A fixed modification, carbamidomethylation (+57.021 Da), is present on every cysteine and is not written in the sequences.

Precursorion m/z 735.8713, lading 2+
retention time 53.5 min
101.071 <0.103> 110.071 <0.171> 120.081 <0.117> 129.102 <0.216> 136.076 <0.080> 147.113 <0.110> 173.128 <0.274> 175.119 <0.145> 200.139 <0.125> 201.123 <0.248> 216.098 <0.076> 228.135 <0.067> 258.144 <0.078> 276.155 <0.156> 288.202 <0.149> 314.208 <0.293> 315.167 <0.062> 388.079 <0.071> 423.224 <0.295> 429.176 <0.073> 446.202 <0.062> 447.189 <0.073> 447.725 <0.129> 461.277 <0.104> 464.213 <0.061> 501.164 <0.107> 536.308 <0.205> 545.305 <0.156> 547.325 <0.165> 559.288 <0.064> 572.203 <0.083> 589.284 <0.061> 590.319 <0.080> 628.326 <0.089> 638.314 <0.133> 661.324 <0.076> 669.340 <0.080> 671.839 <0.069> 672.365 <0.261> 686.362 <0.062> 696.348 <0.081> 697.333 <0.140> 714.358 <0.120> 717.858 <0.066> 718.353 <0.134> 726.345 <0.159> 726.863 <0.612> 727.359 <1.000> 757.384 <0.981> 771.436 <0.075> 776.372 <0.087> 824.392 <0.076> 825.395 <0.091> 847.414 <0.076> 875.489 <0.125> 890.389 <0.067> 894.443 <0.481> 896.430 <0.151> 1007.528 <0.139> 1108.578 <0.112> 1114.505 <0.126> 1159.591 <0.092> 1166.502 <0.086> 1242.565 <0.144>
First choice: QSFTLHPDQELR
Estimated probability: 99%
Other candidates: none
PTMs: none
Formula: C64H99N19O21
Bonds covered: 9 of 11
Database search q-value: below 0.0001
Neutral mass: 1469.728 Da
Order not shown by the fragments: P7-D8, Q9-E10
Assignments:
101.071 <0.103>(a1) 110.071 <0.171>(Imm-H) 120.081 <0.117>(Imm-F) 129.102 <0.216>(unassigned) 136.076 <0.080>(unassigned) 147.113 <0.110>(unassigned) 173.128 <0.274>(unassigned) 175.119 <0.145>(y1) 200.139 <0.125>(unassigned) 201.123 <0.248>(unassigned) 216.098 <0.076>(b2) 228.135 <0.067>(unassigned) 258.144 <0.078>(unassigned) 276.155 <0.156>(unassigned) 288.202 <0.149>(y2) 314.208 <0.293>(unassigned) 315.167 <0.062>(unassigned) 388.079 <0.071>(unassigned) 423.224 <0.295>(unassigned) 429.176 <0.073>(unassigned) 446.202 <0.062>(b4-H2O) 447.189 <0.073>(b4-NH3) 447.725 <0.129>(y7++) 461.277 <0.104>(unassigned) 464.213 <0.061>(b4) 501.164 <0.107>(unassigned) 536.308 <0.205>(unassigned) 545.305 <0.156>(y4) 547.325 <0.165>(unassigned) 559.288 <0.064>(b5-H2O) 572.203 <0.083>(unassigned) 589.284 <0.061>(unassigned) 590.319 <0.080>(unassigned) 628.326 <0.089>(y10++) 638.314 <0.133>(unassigned) 661.324 <0.076>(unassigned) 669.340 <0.080>(unassigned) 671.839 <0.069>(y11++) 672.365 <0.261>(unassigned) 686.362 <0.062>(a6) 696.348 <0.081>(b6-H2O) 697.333 <0.140>(b6-NH3) 714.358 <0.120>(b6) 717.858 <0.066>(unassigned) 718.353 <0.134>(unassigned) 726.345 <0.159>(unassigned) 726.863 <0.612>(precursor-H2O++) 727.359 <1.000>(precursor-NH3++) 757.384 <0.981>(y6) 771.436 <0.075>(unassigned) 776.372 <0.087>(unassigned) 824.392 <0.076>(unassigned) 825.395 <0.091>(unassigned) 847.414 <0.076>(unassigned) 875.489 <0.125>(unassigned) 890.389 <0.067>(unassigned) 894.443 <0.481>(y7) 896.430 <0.151>(unassigned) 1007.528 <0.139>(y8) 1108.578 <0.112>(y9) 1114.505 <0.126>(unassigned) 1159.591 <0.092>(unassigned) 1166.502 <0.086>(b10-NH3) 1242.565 <0.144>(unassigned)

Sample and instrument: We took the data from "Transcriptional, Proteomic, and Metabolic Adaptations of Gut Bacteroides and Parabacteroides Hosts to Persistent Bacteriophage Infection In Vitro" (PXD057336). The peptides come from proteins digested with trypsin. Instrument and fragmentation method: Orbitrap Exploris 480, HCD.